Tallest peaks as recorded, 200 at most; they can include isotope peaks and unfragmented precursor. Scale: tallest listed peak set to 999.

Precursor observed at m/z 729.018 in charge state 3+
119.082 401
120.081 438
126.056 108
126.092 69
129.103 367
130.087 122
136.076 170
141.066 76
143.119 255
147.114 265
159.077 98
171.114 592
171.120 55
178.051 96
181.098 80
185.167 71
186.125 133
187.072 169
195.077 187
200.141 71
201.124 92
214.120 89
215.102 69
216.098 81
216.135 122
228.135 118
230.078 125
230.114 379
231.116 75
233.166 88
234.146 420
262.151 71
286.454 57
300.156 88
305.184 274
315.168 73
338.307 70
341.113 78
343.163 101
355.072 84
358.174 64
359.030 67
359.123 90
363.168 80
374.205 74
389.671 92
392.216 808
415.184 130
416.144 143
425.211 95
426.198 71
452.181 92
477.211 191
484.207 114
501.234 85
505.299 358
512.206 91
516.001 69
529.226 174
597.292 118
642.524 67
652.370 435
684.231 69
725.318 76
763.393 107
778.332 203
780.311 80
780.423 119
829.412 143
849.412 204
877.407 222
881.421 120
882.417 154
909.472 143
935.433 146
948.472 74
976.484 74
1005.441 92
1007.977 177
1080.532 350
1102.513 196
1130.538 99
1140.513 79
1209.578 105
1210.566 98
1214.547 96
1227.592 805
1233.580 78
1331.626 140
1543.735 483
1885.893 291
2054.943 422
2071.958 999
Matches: unknown

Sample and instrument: The sample originates from Homo sapiens. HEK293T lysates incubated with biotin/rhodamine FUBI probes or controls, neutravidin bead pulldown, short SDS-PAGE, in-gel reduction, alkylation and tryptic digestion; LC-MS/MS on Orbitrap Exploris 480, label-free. Recorded for this sample: strain: HEK293T; material: cell lysate pulldown; extract: neutravidin affinity pulldown. enzyme=trypsin. Spectra were acquired on Orbitrap Exploris 480. Fragment m/z values are singly charged equivalents where a charge could be assigned, and as recorded otherwise.